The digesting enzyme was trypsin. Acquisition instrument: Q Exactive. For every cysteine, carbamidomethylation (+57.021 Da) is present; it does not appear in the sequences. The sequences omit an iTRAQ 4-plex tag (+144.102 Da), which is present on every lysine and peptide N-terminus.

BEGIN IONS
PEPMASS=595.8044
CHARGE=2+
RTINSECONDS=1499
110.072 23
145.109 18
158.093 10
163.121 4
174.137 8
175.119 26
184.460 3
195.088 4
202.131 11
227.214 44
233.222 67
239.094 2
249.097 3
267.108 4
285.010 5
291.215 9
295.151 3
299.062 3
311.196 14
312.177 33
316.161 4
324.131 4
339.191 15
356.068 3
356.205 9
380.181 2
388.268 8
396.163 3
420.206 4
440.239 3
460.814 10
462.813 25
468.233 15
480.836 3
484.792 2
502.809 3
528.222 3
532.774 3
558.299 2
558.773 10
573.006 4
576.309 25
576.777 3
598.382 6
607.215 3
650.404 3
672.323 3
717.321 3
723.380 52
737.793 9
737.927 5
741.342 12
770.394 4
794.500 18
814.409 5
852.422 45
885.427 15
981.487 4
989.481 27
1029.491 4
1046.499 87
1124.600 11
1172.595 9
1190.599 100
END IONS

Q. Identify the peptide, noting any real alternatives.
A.
1) GHEFGSVTGR (confidence 0.99)

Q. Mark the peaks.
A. {"175.12": "y1", "576.31": "y6", "723.38": "y7", "852.42": "y8", "989.48": "y9", "202.13": "b1", "339.19": "b2", "468.23": "b3", "672.32": "b5", "380.18": "b6²⁺", "158.09": "y1-NH3", "316.16": "y3-NH3", "558.30": "y6-H2O", "741.34": "b6-H2O", "174.14": "a1", "311.20": "a2", "440.24": "a3", "1190.60": "parent", "110.07": "imm. H", "145.11": "intact tag"}